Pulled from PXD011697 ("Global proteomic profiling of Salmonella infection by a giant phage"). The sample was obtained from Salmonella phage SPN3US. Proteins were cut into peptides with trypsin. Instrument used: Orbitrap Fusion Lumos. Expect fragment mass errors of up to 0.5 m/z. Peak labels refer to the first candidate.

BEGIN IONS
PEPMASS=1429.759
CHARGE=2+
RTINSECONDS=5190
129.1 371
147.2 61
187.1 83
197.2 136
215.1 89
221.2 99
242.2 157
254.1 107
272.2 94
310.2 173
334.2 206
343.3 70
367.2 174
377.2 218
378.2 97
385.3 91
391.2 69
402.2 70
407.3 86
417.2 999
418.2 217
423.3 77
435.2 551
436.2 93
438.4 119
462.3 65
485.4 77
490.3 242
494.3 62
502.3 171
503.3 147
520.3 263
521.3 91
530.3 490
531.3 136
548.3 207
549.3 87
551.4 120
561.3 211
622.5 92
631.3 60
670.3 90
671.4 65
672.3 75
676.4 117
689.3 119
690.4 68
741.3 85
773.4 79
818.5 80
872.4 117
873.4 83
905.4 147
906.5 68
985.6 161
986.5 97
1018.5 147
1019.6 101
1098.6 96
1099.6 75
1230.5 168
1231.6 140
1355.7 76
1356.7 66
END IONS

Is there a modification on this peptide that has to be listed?
Negative.

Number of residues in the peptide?
27 residues in total.

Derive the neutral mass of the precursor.
M = (m/z − 1.00728) × 2 = 2857.503 Da.

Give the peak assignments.
129.1 = y1-18; 147.2 = y1; 221.2 = b2; 334.2 = b3; 377.2 = y3; 407.3 = a4; 417.2 = b4-18; 418.2 = b4-18 isotope; 435.2 = b4; 436.2 = b4 isotope; 490.3 = y4; 520.3 = a5; 530.3 = b5-18; 531.3 = b5-18 isotope; 548.3 = b5; 549.3 = b5 isotope; 561.3 = y5; 672.3 = y6-17; 676.4 = b6; 689.3 = y6; 690.4 = y6 isotope; 773.4 = b7; 818.5 = y7; 872.4 = b8; 873.4 = b8 isotope; 905.4 = y8; 906.5 = y8 isotope; 985.6 = b9; 986.5 = b9 isotope; 1018.5 = y9; 1019.6 = y9 isotope; 1098.6 = b10; 1099.6 = b10 isotope; 1230.5 = y11; 1231.6 = y11 isotope; 1355.7 = b13; 1356.7 = b13 isotope

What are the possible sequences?
YGLTIKPVILAADGSEPDLSEQALTEK
Reliability: high

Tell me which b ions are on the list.
b2, b3, b4, b5, b6, b7, b8, b9, b10 and b13.

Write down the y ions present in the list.
y1, y3, y4, y5, y6, y7, y8, y9 and y11.